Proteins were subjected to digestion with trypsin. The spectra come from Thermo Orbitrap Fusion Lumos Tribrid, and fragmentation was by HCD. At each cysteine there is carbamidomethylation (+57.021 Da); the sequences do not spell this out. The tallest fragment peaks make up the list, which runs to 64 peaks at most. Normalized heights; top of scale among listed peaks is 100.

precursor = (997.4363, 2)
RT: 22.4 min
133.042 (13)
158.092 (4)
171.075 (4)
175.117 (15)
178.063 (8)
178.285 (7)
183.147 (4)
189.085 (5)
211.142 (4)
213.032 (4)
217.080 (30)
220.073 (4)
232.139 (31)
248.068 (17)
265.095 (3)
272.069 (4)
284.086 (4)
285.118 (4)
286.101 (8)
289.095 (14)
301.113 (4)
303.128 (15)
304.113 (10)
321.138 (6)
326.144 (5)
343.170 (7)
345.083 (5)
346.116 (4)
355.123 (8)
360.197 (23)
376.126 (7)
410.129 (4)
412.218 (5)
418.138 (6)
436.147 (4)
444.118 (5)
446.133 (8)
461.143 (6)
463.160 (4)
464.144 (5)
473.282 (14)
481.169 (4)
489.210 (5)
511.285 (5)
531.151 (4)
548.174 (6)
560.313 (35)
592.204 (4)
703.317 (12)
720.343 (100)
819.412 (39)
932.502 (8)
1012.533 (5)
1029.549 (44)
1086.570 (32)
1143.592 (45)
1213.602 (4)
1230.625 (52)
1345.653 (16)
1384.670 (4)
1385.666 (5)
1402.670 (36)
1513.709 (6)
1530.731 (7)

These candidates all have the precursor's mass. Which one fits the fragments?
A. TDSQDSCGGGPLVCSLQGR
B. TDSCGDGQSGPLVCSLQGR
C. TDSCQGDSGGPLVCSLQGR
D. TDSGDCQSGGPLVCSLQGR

TDSCQGDSGGPLVCSLQGR, option C. b and y ions that find a matching peak: 13 for A, 14 for B, 19 for C and 14 for D.

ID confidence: very strong, 99%
Interpreted peaks:
imm(C(cam)): 133.042
y1-NH3: 158.092
y1: 175.117
int(PL-CO): 183.147
a2: 189.085
int(PL): 211.142
b2: 217.080
int(SC-CO): 220.073
y2: 232.139
int(SC): 248.068
b3-H2O: 286.101
int(CQ): 289.095
int(QGD): 301.113
b3: 304.113
y3-NH3: 343.170
int(CQG): 346.116
y3: 360.197
int(SCQ): 376.126
a4: 436.147
b4-H2O: 446.133
int(CQGD): 461.143
b4: 464.144
y4: 473.282
int(CSLQ): 489.210
y5: 560.313
b5: 592.204
y6-NH3: 703.317
y6: 720.343
y7: 819.412
y8: 932.502
y9: 1029.549
y10: 1086.570
y11: 1143.592
y12-NH3: 1213.602
y12: 1230.625
y13: 1345.653
y14-H2O: 1384.670
y14-H2O isotope: 1385.666
y14: 1402.670
y15-NH3: 1513.709
y15: 1530.731